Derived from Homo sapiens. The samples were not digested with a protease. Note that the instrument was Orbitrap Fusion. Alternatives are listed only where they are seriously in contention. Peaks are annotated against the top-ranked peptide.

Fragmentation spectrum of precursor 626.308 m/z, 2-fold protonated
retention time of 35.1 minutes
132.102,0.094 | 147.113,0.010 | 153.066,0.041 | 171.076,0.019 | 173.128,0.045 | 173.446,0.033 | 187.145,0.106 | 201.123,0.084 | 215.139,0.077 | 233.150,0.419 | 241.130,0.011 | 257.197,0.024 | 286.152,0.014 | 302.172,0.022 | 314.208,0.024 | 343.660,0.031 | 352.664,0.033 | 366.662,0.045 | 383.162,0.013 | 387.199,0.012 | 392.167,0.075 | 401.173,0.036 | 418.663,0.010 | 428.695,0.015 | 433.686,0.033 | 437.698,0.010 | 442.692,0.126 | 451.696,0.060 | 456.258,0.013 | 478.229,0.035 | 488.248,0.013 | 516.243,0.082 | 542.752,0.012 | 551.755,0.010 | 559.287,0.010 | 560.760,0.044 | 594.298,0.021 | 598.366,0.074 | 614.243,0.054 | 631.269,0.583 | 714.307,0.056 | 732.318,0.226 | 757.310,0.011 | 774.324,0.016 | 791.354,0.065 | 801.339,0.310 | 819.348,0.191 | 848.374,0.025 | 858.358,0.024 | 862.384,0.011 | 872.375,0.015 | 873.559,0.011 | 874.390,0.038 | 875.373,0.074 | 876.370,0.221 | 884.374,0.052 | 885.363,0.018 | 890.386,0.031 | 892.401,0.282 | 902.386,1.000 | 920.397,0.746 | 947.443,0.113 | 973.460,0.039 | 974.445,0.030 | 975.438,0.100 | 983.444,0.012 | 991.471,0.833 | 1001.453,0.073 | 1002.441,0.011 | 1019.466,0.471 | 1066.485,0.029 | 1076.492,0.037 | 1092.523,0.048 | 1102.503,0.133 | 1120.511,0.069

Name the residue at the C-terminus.
The residue is leucine or isoleucine (L/I).

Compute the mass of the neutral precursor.
1250.601 Da, the result of (m/z minus 1.00728) times 2.

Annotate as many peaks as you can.
902.386: b8-H2O
991.471: a9
920.397: b8
631.269: b5
1019.466: b9
233.150: y2
801.339: b7-H2O
892.401: a8
732.318: b6
819.348: b7
1102.503: b10-H2O
132.102: y1
201.123: int(TV)
516.243: b4
215.139: y2-H2O
1001.453: b9-H2O
1120.511: b10
791.354: a7
451.696: b8-H2O²⁺
714.307: b6-H2O
614.243: b5-NH3
1092.523: a10
173.128: int(TV-CO)
366.662: b6²⁺
560.760: b10²⁺
401.173: b7-H2O²⁺
314.208: y3-H2O
302.172: int(TVT)
286.152: b2
488.248: a4
387.199: b3
1002.441: b9-NH3
551.755: b10-H2O²⁺

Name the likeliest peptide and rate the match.
RETEDTSTVTI
P(correct): 99%

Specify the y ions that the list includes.
y1 and y2.

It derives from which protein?
Alpha-protein kinase 2 (ALPK2, Q86TB3), residues 1003 to 1013.

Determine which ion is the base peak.
m/z 902.386 is identified as b8-H2O, representing the first 8 residues (RETEDTST), charge 1+ after loss of water.